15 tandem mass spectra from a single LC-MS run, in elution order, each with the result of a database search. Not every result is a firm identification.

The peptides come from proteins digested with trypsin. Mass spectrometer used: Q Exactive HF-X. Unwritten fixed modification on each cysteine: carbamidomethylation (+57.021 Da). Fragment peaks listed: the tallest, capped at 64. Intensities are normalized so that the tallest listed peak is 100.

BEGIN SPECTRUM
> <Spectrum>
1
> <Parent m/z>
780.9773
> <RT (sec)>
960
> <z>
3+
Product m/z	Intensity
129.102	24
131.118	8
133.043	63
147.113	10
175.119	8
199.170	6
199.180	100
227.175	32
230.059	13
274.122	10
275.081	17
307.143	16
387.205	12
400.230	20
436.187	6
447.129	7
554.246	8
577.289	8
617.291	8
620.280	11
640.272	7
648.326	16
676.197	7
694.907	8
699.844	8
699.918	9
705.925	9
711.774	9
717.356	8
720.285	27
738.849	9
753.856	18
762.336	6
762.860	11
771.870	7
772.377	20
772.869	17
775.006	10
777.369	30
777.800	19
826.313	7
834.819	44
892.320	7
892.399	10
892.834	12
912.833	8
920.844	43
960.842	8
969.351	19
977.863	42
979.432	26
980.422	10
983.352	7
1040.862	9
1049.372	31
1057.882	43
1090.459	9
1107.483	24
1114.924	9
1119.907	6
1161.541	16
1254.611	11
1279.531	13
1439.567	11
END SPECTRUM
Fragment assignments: y1 +K = 147.11; y4 +NCR = 577.29; y5 +A = 648.33; y6 +E = 777.37; y7 +D = 892.40; y8 +S = 979.43; y9 +Q = 1107.48; y9²⁺ = 554.25; y11 +GD = 1279.53; y11²⁺ = 640.27; y12 +C = 1439.57; y12²⁺ = 720.29; y13²⁺ +D = 777.80; y14²⁺ +N = 834.82; y16²⁺ +GD = 920.84; y17²⁺ +N = 977.86; y18²⁺ +C = 1057.88; b2 +LL = 227.18; b3 +C = 387.21; y1-H2O = 129.10; y9-NH3 = 1090.46; y12-NH3²⁺ = 711.77; y14-NH3²⁺ = 826.31; y17-NH3²⁺ = 969.35; y18-NH3²⁺ = 1049.37; a2 = 199.18; int(LC) = 274.12; int(CN) = 275.08; int(CNGD) = 447.13; C(cam) immonium = 133.04
Plausible peptides: {"LLCNGDNDCGDQSDEANCRK": "very high"}
Precursor error: -2.7 ppm
Share of listed intensity explained: 68%
Precursor neutral mass: 2339.910 Da
Order not shown by the fragments: G5-D6, G10-D11, N17-R19

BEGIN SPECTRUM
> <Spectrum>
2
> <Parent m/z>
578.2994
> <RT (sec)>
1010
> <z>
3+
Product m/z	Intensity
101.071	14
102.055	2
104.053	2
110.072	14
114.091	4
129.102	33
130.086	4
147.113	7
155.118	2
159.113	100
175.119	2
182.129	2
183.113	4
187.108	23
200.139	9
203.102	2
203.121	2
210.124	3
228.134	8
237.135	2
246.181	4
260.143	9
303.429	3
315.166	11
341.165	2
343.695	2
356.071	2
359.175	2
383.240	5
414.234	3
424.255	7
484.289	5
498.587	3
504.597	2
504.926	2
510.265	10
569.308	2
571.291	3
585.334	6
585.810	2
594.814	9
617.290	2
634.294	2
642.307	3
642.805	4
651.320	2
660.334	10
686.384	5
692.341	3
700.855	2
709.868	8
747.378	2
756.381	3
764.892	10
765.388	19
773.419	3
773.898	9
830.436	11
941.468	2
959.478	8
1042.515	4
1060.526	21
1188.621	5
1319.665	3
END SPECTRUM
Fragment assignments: y1 +K = 147.11; y2 +V = 246.18; y3 +H = 383.24; y4 +T = 484.29; y5 +T = 585.33; y6 +T = 686.38; y6²⁺ = 343.70; y7 +S = 773.42; y8 +G = 830.44; y9 +E = 959.48; y10 +T = 1060.53; y11 +K = 1188.62; y11²⁺ = 594.81; y12 +M = 1319.67; y12²⁺ = 660.33; y13²⁺ +V = 709.87; y14²⁺ +Q = 773.90; b2 +SV = 187.11; b3 +Q = 315.17; b4 +V = 414.23; y1-H2O = 129.10; y1-NH3 = 130.09; y7-NH3 = 756.38; y9-H2O = 941.47; y10-H2O = 1042.52; y11-H2O²⁺ = 585.81; y14-H2O²⁺ = 764.89; y14-NH3²⁺ = 765.39; a2 = 159.11; int(VQ-CO) = 200.14; int(TT) = 203.10; int(VQ) = 228.13; int(HV) = 237.14; int(MK) = 260.14; int(QVM) = 359.18; Q immonium = 101.07; E immonium = 102.06; M immonium = 104.05; H immonium = 110.07
Plausible peptides: {"SVQVMKTEGSTTTHVK": "very high"}
Precursor error: -3.6 ppm
Share of listed intensity explained: 84%
Precursor neutral mass: 1731.876 Da
Order not shown by the fragments: S1-V2

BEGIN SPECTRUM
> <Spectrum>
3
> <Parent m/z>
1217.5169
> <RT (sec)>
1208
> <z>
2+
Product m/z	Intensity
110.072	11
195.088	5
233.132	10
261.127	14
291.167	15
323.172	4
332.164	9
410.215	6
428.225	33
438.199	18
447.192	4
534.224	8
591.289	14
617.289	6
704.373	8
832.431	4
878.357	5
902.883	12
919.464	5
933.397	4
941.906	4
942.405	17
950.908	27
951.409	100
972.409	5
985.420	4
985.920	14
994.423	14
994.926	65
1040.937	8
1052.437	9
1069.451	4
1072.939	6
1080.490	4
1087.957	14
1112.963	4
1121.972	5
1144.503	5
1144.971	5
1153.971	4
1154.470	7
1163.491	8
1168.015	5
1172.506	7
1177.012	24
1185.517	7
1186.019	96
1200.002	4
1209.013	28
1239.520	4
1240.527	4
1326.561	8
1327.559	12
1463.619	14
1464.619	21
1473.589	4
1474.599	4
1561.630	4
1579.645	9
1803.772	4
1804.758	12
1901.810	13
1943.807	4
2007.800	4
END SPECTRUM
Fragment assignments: y3 +GSK = 291.17; y4 +H = 428.23; y5 +Y = 591.29; y6 +L = 704.37; y8 +GA = 832.43; y9 +S = 919.46; y11 +CC = 1239.52; y12 +S = 1326.56; y13 +H = 1463.62; y17²⁺ = 950.91; y18²⁺ +S = 994.42; b2 +M[Oxidation]L = 261.13; b3 +A = 332.16; b4 +D = 447.19; b5 +S = 534.22; y4-H2O = 410.22; y14-NH3 = 1561.63; y17-H2O²⁺ = 941.91; y18-H2O²⁺ = 985.42; a2 = 233.13; precursor-CH4SO²⁺ = 1185.52; precursor-NH3²⁺ = 1209.01; int(PPQ) = 323.17; int(PPQD) = 438.20; H immonium = 110.07; y11 iso1 = 1240.53; y12 iso1 = 1327.56; y13 iso1 = 1464.62
Plausible peptides: {"M[Oxidation]LADSPPQDHSCCSGALYHGSK": "very high"}
Precursor error: +1.8 ppm
Share of listed intensity explained: 38%
Precursor neutral mass: 2433.019 Da
Order not shown by the fragments: M1-L2, P6-D9, G15-A16, G20-K22

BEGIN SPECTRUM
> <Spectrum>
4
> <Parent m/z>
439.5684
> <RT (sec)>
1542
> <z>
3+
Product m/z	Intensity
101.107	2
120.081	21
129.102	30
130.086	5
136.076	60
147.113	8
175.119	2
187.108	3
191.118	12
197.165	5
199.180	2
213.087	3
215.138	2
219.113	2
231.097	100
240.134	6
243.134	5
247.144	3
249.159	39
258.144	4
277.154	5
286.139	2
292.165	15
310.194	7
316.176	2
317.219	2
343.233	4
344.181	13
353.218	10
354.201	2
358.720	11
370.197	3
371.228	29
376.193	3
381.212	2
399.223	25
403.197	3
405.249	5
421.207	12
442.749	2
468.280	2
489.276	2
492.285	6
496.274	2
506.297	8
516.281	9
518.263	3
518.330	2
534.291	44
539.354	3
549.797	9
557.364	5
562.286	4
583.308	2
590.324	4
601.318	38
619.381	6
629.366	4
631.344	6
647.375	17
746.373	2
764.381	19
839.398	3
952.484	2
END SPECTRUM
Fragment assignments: y1 +K = 147.11; y3 +GL = 317.22; y8²⁺ = 442.75; y9²⁺ +V = 492.29; y10²⁺ +D = 549.80; b2 +AF = 219.11; y1-H2O = 129.10; y1-NH3 = 130.09; a2 = 191.12; K immonium = 101.11; F immonium = 120.08
Plausible peptides: {"AFDVGRPQEGLK": "high"}
Precursor error: -3.9 ppm
Share of listed intensity explained: 15%
Precursor neutral mass: 1315.683 Da
Order not shown by the fragments: A1-F2, G5-E9, G10-L11

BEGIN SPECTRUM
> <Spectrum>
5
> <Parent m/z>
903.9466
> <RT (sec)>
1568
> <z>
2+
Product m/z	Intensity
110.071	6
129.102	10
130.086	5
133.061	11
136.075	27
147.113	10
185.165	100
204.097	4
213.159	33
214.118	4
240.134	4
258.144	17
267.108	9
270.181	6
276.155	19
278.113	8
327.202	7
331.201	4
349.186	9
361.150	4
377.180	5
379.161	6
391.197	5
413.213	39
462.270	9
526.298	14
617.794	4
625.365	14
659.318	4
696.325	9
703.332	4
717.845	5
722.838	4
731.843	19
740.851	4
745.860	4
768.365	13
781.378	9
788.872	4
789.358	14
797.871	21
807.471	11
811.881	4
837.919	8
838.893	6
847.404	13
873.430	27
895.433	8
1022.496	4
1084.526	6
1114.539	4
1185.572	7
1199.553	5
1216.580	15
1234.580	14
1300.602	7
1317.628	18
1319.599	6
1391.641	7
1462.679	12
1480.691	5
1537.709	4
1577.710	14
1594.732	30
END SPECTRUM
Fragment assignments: y8 = 1022.50; y10 +PD = 1234.58; y10²⁺ = 617.79; y13²⁺ +PGF = 768.37; y14²⁺ +S = 811.88; y15²⁺ +A = 847.40; y10-H2O = 1216.58; y15-NH3²⁺ = 838.89; precursor-NH3²⁺ = 895.43; Y immonium = 136.08
Plausible peptides: {"LASPGFPDKYANNQER": "high"}
Precursor error: +5.0 ppm
Share of listed intensity explained: 15%
Precursor neutral mass: 1805.879 Da
Order not shown by the fragments: P4-F6, P7-D8, K9-R16

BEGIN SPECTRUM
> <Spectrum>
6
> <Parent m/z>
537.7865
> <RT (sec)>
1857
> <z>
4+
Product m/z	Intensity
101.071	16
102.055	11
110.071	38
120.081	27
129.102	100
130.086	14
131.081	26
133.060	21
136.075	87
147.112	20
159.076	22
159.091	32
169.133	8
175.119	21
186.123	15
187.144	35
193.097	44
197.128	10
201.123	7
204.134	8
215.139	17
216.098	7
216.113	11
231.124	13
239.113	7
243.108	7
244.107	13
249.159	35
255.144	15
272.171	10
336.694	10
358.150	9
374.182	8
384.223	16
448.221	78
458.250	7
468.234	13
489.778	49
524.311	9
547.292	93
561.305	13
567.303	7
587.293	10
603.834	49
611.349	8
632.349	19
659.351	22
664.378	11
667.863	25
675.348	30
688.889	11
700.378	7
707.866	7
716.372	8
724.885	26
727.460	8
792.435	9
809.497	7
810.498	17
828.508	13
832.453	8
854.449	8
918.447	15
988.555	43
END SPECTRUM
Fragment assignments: y1 +R = 175.12; y9²⁺ = 524.31; y11²⁺ +TD = 632.35; y12²⁺ +I = 688.89; b2 +TL = 215.14; b2-H2O = 197.13; a2 = 187.14; Q immonium = 101.07; E immonium = 102.06
Plausible peptides: {"TLDANQEITDLESKKSVTR": "high"}
Precursor error: +4.6 ppm
Share of listed intensity explained: 11%
Precursor neutral mass: 2147.117 Da
Order not shown by the fragments: T1-L2, D3-E7, T9-D10, L11-T18

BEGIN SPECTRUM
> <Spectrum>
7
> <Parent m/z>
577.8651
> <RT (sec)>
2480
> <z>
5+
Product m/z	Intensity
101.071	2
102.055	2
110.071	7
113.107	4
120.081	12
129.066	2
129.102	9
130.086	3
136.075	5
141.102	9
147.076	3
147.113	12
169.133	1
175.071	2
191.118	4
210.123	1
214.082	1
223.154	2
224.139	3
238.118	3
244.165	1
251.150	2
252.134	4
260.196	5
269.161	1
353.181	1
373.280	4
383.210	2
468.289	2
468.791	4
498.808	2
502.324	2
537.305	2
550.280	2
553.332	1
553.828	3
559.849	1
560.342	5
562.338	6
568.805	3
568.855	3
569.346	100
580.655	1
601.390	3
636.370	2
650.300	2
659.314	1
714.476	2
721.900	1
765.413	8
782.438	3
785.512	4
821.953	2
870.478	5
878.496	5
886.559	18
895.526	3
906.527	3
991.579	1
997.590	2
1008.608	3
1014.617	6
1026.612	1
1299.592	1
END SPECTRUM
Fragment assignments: y5 = 659.31; y10 = 1299.59; y10²⁺ = 650.30; a2 = 191.12; Q immonium = 101.07; H immonium = 110.07; F immonium = 120.08; Y immonium = 136.08
Plausible peptides: {"AFSGFSLQHCQHSVPVFCHSSFYR": "low"}
Precursor neutral mass: 2884.289 Da

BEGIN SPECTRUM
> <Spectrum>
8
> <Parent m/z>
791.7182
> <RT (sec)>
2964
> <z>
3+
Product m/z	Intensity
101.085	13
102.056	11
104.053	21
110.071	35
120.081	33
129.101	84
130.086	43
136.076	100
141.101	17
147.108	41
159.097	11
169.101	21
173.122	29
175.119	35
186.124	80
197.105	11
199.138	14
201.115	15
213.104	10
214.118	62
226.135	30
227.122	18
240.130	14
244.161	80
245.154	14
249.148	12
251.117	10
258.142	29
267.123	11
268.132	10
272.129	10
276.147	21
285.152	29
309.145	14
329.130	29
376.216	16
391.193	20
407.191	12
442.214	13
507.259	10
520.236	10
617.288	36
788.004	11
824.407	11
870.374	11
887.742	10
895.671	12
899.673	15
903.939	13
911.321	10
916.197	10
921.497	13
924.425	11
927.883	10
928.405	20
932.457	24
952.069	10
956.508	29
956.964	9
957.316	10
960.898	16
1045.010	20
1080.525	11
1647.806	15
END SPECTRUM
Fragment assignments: y3 +TQK = 376.22; y4 +M = 507.26; y14 = 1647.81; y14²⁺ = 824.41; y18²⁺ = 1045.01; y19²⁺ +A = 1080.53; b2 +NV = 214.12; b3 +A = 285.15; y1-H2O = 129.10; y1-NH3 = 130.09; y2-NH3 = 258.14; b3-NH3 = 268.13; a2 = 186.12; int(PAC) = 329.13; int(PACL) = 442.21; E immonium = 102.06; M immonium = 104.05
Plausible peptides: {"NVAPACLPEKDWAEATLMTQK": "high"}
Precursor error: -7.4 ppm
Share of listed intensity explained: 34%
Precursor neutral mass: 2372.133 Da
Order not shown by the fragments: N1-V2, P4-L7, P8-L17, T19-K21

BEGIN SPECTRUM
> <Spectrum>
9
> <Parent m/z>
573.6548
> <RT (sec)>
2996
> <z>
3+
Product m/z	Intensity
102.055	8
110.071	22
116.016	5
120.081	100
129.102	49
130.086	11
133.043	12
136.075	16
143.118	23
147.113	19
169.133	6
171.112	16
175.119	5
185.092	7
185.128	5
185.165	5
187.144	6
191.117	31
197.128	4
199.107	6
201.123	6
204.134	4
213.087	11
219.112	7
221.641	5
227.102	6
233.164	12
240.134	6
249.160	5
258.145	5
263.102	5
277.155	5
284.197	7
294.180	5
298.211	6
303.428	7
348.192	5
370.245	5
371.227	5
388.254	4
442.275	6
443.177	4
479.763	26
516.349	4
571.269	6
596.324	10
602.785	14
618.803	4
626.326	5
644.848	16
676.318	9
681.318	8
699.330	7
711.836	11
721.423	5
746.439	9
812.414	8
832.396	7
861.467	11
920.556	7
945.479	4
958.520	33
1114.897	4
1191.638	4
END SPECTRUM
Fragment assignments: y1 +K = 147.11; y2 +F = 294.18; y3²⁺ +I = 204.13; y6 +GEK = 721.42; y11 = 1191.64; y11²⁺ = 596.32; y12²⁺ +P = 644.85; b2 +AV = 171.11; b3 +L = 284.20; y1-H2O = 129.10; y1-NH3 = 130.09; y2-NH3 = 277.16; a2 = 143.12; int(EKI) = 371.23; E immonium = 102.06; F immonium = 120.08
Plausible peptides: {"AVLFPDGQAVGEKIFK": "very high"}
Precursor error: +1.3 ppm
Share of listed intensity explained: 41%
Precursor neutral mass: 1717.943 Da
Order not shown by the fragments: A1-V2, D6-V10, G11-K13

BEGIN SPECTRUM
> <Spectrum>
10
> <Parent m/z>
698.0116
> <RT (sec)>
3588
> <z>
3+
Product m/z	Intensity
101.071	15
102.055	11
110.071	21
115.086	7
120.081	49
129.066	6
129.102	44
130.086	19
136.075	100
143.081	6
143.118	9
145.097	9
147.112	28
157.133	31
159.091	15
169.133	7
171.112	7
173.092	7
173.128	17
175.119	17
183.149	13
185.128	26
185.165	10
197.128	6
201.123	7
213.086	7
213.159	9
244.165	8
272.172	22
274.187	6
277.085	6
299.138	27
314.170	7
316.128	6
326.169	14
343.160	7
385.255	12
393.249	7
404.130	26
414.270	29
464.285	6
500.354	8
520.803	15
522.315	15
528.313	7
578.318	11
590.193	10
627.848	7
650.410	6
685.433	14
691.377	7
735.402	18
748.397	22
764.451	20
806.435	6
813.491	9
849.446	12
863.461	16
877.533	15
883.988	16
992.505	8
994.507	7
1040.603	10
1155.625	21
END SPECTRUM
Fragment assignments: y1 +K = 147.11; y4 +PGL = 414.27; y5 +N = 528.31; y6 +Y = 691.38; y7 +G = 748.40; y8 +T = 849.45; b2 +AL = 185.13; b3 +E = 314.17; y1-H2O = 129.10; y1-NH3 = 130.09; a2 = 157.13; int(GGID) = 343.16; E immonium = 102.06; Y immonium = 136.08; W immonium = 159.09
Plausible peptides: {"ALEWLGGIDSGGSTGYNPGLK": "high"}
Precursor error: -6.8 ppm
Share of listed intensity explained: 38%
Precursor neutral mass: 2091.013 Da
Order not shown by the fragments: A1-L2, W4-S13, P18-L20

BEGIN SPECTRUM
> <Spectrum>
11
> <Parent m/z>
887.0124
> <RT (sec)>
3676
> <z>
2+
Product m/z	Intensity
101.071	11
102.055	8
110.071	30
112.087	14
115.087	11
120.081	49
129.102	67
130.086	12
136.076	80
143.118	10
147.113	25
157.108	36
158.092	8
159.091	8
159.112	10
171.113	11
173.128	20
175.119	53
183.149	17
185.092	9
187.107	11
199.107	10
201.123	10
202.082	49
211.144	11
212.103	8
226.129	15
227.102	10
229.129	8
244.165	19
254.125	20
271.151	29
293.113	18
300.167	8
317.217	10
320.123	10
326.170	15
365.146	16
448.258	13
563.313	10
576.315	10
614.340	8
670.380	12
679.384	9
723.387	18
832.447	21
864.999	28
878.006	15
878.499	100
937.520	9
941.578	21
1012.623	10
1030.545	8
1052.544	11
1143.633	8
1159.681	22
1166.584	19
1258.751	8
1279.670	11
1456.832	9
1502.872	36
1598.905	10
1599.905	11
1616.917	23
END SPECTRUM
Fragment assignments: y1 +R = 175.12; y9 = 941.58; y10 +A = 1012.62; y11 +F = 1159.68; y12 +V = 1258.75; y14 +PF = 1502.87; y15 +N = 1616.92; b2 +RN = 271.15; b5 +PFV = 614.34; b7 +FA = 832.45; b9 +PT = 1030.55; b10 +L = 1143.63; b12²⁺ +LT = 679.38; b13 +V = 1456.83; b15 +AA = 1598.91; y1-H2O = 157.11; y1-NH3 = 158.09; y2-NH3 = 229.13; y3-NH3 = 300.17; b2-NH3 = 254.13; b10-H2O²⁺ = 563.31; b12-H2O²⁺ = 670.38; precursor-H2O²⁺ = 878.01; precursor-NH3²⁺ = 878.50; int(VA-CO) = 143.12; int(VA) = 171.11; int(TV-CO) = 173.13; int(PT) = 199.11; int(TV) = 201.12; int(NP) = 212.10; R-NH3 immonium = 112.09; F immonium = 120.08; b15 iso1 = 1599.91
Plausible peptides: {"RNPFVFAPTLLTVAAR": "very high"}
Precursor error: +0.3 ppm
Share of listed intensity explained: 52%
Precursor neutral mass: 1772.010 Da
Order not shown by the fragments: P3-F4, P8-T9, L11-T12

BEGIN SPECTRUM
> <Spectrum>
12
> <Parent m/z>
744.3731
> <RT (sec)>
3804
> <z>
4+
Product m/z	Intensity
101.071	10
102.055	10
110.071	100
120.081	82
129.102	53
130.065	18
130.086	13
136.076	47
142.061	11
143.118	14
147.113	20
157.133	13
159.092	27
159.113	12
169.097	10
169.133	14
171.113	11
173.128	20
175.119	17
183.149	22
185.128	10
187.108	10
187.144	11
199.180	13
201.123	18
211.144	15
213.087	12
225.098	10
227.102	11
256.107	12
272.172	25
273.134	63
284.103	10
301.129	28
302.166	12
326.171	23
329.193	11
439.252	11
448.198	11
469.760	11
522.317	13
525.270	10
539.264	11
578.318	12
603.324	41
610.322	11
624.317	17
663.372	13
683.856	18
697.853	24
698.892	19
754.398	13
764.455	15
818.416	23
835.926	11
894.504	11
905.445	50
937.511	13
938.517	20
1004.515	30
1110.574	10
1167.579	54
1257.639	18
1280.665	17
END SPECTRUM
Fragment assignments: y1 +R = 175.12; y2 +P = 272.17; y5 +PSF = 603.32; y5²⁺ = 302.17; y8 +GSA = 818.42; y9 +S = 905.45; y10 +V = 1004.52; y11 +Y = 1167.58; y12 +I = 1280.67; b2 +NW = 301.13; b3 +F = 448.20; b2-NH3 = 284.10; a2 = 273.13; int(GL-CO) = 143.12; int(VS-CO) = 159.11; int(AP) = 169.10; int(GL) = 171.11; int(LP-CO) = 183.15; int(VS) = 187.11; int(LP) = 211.14; H immonium = 110.07; F immonium = 120.08; Y immonium = 136.08; W immonium = 159.09
Plausible peptides: {"NWFGLPGRLDAAMAGHIYVSGSAPSFPR": "high"}
Precursor error: -2.5 ppm
Share of listed intensity explained: 55%
Precursor neutral mass: 2973.463 Da
Order not shown by the fragments: N1-W2, G4-H16, G21-A23, P24-F26

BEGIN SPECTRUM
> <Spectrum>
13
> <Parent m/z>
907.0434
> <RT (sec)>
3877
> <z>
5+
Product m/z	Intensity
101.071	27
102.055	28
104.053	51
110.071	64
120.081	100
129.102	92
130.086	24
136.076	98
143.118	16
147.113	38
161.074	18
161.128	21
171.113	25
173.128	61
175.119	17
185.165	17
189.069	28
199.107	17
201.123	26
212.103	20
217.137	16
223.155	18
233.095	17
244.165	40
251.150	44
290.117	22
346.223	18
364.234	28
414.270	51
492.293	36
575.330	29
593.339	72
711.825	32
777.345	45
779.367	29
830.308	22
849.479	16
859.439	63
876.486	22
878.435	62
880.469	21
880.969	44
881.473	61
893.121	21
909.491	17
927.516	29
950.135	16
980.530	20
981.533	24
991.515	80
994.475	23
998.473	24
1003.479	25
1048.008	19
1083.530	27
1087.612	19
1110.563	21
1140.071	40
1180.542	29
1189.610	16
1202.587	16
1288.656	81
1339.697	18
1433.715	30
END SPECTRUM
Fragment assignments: y1 +K = 147.11; y16²⁺ = 998.47; y17²⁺ +V = 1048.01; y18²⁺ +A = 1083.53; y19²⁺ +I = 1140.07; y20²⁺ +V = 1189.61; y22²⁺ +PT = 1288.66; y22³⁺ = 859.44; y23³⁺ +T = 893.12; b2 +HL = 251.15; b3 +I = 364.23; b4 +Q = 492.29; b5 +T = 593.34; b9 = 994.48; b11 +GE = 1180.54; b13²⁺ +QN = 711.83; b14²⁺ +M = 777.35; y1-H2O = 129.10; y1-NH3 = 130.09; b3-H2O = 346.22; b5-H2O = 575.33; a2 = 223.16; int(IG-CO) = 143.12; int(GM-CO) = 161.07; int(IG) = 171.11; int(TV-CO) = 173.13; int(GM) = 189.07; int(TP) = 199.11; int(TV) = 201.12; int(MT) = 233.10; int(GMT) = 290.12; Q immonium = 101.07; E immonium = 102.06; M immonium = 104.05; H immonium = 110.07; F immonium = 120.08; Y immonium = 136.08
Plausible peptides: {"HLIQTPSGCGEQNMIGMTPTVIAVHYLDSTDQWEKFGLEK": "high"}
Precursor error: +3.3 ppm
Share of listed intensity explained: 65%
Precursor neutral mass: 4530.181 Da
Order not shown by the fragments: H1-L2, P6-C9, G10-E11, Q12-N13, I15-M17, P19-T20, H25-E39

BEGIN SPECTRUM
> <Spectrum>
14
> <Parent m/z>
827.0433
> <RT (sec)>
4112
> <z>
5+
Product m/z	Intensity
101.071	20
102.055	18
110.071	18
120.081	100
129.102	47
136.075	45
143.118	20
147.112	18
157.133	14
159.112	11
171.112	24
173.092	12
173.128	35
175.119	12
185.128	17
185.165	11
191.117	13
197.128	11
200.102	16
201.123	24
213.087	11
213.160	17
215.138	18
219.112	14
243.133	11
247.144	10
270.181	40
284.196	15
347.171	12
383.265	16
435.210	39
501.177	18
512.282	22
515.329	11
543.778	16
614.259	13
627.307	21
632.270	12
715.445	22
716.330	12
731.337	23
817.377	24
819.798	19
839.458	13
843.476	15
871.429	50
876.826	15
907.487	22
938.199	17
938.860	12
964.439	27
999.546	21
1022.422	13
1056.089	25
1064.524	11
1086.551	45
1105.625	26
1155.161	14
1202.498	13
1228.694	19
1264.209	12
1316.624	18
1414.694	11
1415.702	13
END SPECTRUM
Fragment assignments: y1 +R = 175.12; y9 = 1086.55; y9²⁺ = 543.78; y16²⁺ = 907.49; y18²⁺ +AL = 999.55; y19²⁺ +I = 1056.09; y20²⁺ +V = 1105.63; y21²⁺ +V = 1155.16; y22²⁺ +F = 1228.69; y23²⁺ +A = 1264.21; y24³⁺ +T = 876.83; y26³⁺ +AL = 938.20; b6 = 632.27; b7 +V = 731.34; b2-CH4SO = 213.09; b5-H2O = 501.18; b6-H2O = 614.26; b12-H2O = 1202.50; a1 = 102.06; int(GLV) = 270.18; int(VAL) = 284.20; int(VVIA) = 383.27; Q immonium = 101.07; H immonium = 110.07; F immonium = 120.08
Plausible peptides: {"EM[Oxidation]QGGLVGSDETVALTAFVVIALHHGLAVLPDKNSEQLR": "high"}
Precursor error: +8.0 ppm
Share of listed intensity explained: 43%
Precursor neutral mass: 4130.180 Da
Order not shown by the fragments: E1-L6, G8-V13, A14-L15, A22-L23, H24-L30, P31-L38

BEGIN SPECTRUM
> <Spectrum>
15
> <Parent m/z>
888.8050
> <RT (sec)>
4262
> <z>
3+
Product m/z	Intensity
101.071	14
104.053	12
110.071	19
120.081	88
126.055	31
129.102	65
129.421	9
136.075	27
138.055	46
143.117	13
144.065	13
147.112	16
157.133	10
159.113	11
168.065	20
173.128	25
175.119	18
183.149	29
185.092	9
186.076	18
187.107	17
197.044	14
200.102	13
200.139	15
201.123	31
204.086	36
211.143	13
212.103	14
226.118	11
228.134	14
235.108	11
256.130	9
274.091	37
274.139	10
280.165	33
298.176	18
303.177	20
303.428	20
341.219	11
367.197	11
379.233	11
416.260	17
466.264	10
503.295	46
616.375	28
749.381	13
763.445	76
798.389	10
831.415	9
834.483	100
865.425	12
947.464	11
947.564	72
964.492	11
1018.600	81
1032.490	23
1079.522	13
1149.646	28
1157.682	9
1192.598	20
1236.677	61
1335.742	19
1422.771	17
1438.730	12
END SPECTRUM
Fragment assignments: y1 +R = 175.12; y3 +GA = 303.18; y4 +L = 416.26; y5 +S = 503.30; y6 +L = 616.38; y7 +F = 763.45; y8 +A = 834.48; y9 +L = 947.56; y10 +A = 1018.60; y11 +M = 1149.65; y12 +S = 1236.68; y13 +V = 1335.74; y14 +S = 1422.77; b2 +NP = 212.10; b7 = 798.39; b9 +FS = 1032.49; b14-H2O²⁺ = 749.38; int(SV-CO) = 159.11; int(LS-CO) = 173.13; int(PL-CO) = 183.15; int(SP) = 185.09; int(SV) = 187.11; int(LS) = 201.12; int(PL) = 211.14; int(FS) = 235.11; int(SVS-H2O) = 256.13; int(SVS) = 274.14; int(SPL-H2O) = 280.17; int(SPL) = 298.18; M immonium = 104.05; F immonium = 120.08
Plausible peptides: {"NPNKNVMFSPLSVSMALAFLSLGAR": "very high"}
Precursor error: +0.2 ppm
Share of listed intensity explained: 61%
Precursor neutral mass: 2663.393 Da
Order not shown by the fragments: N1-P2, N3-M7, F8-S9, P10-L11, G23-A24